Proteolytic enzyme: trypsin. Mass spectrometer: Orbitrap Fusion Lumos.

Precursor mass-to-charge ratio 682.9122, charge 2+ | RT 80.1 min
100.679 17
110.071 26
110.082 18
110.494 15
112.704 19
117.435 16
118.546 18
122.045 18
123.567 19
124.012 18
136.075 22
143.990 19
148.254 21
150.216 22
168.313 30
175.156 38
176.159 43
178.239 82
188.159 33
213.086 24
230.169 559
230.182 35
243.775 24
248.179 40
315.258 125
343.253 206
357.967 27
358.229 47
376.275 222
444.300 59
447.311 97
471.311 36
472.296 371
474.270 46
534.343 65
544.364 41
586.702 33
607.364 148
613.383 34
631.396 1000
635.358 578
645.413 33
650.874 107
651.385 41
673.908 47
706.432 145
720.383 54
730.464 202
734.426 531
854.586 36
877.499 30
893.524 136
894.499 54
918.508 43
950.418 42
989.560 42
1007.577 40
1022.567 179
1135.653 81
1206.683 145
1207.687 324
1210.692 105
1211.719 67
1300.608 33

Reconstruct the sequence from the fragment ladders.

Taking the precursor at m/z 682.9122 with its charge of 2+, we get a neutral mass of 1363.810 Da.

From the C-terminus, the y series, with water plus one proton (19.018) as its origin:
y1 376.275: +357.257 = K(+229.16)
y2 447.311: +71.036 = A
y3 534.343: +87.032 = S
y4 631.396: +97.053 = P
y5 730.464: +99.068 = V
y6 893.524: +163.060 = Y
y7 1022.567: +129.043 = E
From the end of the y ladder to the whole peptide (MH+): 342.25 = L/I with the terminal +229.16

The b ladder begins at 1.007 (a proton) and is read from the N-terminus:
b1 343.253: +342.246 = L/I with the terminal +229.16
b2 472.296: +129.043 = E
b3 635.358: +163.062 = Y
b4 734.426: +99.068 = V
b6 918.508: +184.082 = a mass that would fit P + S
Whole peptide (MH+, less water) minus the last b ion: 428.30 = a mass that would fit A + K(+229.16)

The peptide [TMT6plex]-LEYVPSAK[TMT6plex] is the match, with a theoretical mass of 1363.812 Da. Telling L from I takes more than these masses.

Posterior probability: 0.99
Annotated peaks: Y immonium (136.075) | whole tag (230.169) | a1 (315.258) | b1 (343.253) | y1 (376.275) | a2 (444.300) | y2 (447.311) | b2 (472.296) | y3 (534.343) | a3 (607.364) | y4-H2O (613.383) | y4 (631.396) | b3 (635.358) | prec-H2O^2 (673.908) | a4 (706.432) | y5 (730.464) | b4 (734.426) | y6 (893.524) | b6 (918.508) | y7 (1022.567)